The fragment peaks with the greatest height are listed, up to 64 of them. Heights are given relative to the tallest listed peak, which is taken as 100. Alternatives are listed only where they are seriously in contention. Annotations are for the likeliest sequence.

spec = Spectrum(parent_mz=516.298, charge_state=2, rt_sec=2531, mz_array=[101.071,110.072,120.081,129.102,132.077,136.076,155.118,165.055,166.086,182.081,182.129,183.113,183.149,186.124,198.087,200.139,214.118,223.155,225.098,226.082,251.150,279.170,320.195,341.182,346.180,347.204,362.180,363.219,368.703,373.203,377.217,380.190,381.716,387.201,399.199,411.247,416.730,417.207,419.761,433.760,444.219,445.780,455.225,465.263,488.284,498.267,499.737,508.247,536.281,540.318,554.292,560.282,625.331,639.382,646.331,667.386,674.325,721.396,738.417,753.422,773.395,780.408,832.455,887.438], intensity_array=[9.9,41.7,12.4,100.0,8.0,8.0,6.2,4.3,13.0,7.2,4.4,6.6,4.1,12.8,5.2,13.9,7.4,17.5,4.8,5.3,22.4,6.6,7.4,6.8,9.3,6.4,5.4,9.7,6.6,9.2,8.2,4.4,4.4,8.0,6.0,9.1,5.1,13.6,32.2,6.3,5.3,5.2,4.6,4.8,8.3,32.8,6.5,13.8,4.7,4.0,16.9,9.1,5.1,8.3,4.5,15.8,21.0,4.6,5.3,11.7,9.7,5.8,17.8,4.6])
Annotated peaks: 166.086 (y1), 279.170 (y2), 832.455 (y7), 416.730 (y7++), 200.139 (b2), 540.318 (b5), 753.422 (b7), 377.217 (b7++), 433.760 (b8++), 182.129 (b2-H2O), 183.113 (b2-NH3), 368.703 (b7-NH3++), 120.081 (immonium F)
Candidates, best first:
  KAPDKNVIF (high)
Elemental formula: C48H78N12O13
Explained intensity: 16%
Backbone bonds with an ion: 4 of 8
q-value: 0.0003
Precursor neutral mass: 1030.581 Da

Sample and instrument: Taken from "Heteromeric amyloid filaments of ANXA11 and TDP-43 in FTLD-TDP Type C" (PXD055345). Species sampled: Homo sapiens. Sample conditions: material: prefrontal cortex, sarkosyl-insoluble filament extract; clinical group: FTLD-TDP type C; extract: sarkosyl-insoluble, chymotrypsin digest; fraction: 3. Proteolytic enzyme: chymotrypsin. Instrument and fragmentation method: Q Exactive Plus, HCD.